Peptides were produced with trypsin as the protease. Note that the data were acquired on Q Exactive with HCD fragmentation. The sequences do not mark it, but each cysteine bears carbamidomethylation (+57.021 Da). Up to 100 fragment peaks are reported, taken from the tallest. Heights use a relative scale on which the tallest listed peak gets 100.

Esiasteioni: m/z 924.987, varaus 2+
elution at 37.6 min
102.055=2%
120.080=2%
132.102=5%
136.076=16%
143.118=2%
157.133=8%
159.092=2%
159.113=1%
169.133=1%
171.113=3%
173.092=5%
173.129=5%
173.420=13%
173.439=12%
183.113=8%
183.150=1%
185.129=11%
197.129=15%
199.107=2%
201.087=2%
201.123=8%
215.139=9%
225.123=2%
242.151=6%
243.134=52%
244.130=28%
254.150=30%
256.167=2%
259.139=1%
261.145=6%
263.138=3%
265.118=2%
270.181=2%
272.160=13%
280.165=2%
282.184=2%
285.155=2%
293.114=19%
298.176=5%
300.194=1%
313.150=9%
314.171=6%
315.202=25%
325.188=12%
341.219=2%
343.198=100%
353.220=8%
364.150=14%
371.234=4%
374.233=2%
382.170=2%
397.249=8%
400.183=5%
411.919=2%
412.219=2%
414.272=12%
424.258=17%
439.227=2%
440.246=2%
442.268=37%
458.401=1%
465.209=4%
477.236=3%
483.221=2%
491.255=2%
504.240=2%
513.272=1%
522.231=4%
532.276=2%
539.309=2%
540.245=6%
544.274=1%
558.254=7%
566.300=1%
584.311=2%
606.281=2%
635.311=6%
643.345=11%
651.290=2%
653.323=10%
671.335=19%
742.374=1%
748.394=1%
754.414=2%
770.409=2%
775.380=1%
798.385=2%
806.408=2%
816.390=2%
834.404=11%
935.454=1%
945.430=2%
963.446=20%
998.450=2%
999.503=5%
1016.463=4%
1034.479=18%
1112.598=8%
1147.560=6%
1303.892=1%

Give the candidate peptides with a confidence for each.
VTAAVPSGASTGIYEALEL
Probability: 0.99

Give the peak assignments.
102.06 (immonium E) | 132.10 (y1) | 136.08 (immonium Y) | 143.12 (internal AV-CO) | 157.13 (internal AL-CO) | 169.13 (internal VP-CO) | 171.11 (internal AV) | 173.09 (internal TA) | 173.13 (a2) | 183.11 (b2-H2O) | 185.13 (internal AL) | 197.13 (internal VP) | 201.09 (internal EA) | 201.12 (b2) | 242.15 (internal AAV) | 243.13 (y2-H2O) | 244.13 (internal TAA) | 254.15 (b3-H2O) | 261.15 (y2) | 265.12 (internal YE-CO) | 272.16 (b3) | 293.11 (internal YE) | 313.15 (internal PSGA) | 314.17 (internal EAL) | 315.20 (a4) | 325.19 (b4-H2O) | 343.20 (b4) | 364.15 (internal YEA) | 374.23 (y3) | 400.18 (internal PSGAS) | 414.27 (a5) | 424.26 (b5-H2O) | 442.27 (b5) | 477.24 (internal IYEA) | 539.31 (b6) | 754.41 (b9) | 999.50 (b12) | 1112.60 (b13)